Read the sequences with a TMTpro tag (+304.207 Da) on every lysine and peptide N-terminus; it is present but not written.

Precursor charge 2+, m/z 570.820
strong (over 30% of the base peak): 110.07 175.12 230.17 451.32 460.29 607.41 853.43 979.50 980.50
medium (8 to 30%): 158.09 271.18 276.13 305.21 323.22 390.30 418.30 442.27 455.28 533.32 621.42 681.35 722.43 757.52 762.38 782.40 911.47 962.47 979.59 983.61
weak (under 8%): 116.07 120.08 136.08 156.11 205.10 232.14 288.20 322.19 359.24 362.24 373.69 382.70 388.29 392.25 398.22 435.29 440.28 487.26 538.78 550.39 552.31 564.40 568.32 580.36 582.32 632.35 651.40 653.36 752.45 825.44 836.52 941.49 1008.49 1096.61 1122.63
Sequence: GW[Trp->Kynurenin]ETAIR
Confidence: 90%
Modifications: oxidation to kynurenine on W2
Bonds covered: 6 of 6
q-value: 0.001
Order not shown by the fragments: none
Assigned peaks: y(1)-NH3 158.09; y(1) 175.12; y(2)-NH3 271.18; y(2) 288.20; tag ion 305.21; y(3) 359.24; b(1) 362.24; y(4)-H2O 442.27; y(4) 460.29; b(2) 552.31; a(3) 653.36; b(3) 681.35; y(6)-NH3 762.38; b(4) 782.40; a(5) 825.44; b(5) 853.43

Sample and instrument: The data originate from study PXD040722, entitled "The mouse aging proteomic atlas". The sample material stems from Mus musculus. The sample: strain: C57BL/6J; genotype: wild type; mixed in run: ages 6, 15, 24 and 30 months. Peptides were produced with trypsin as the protease. Data were collected on Orbitrap Fusion Lumos.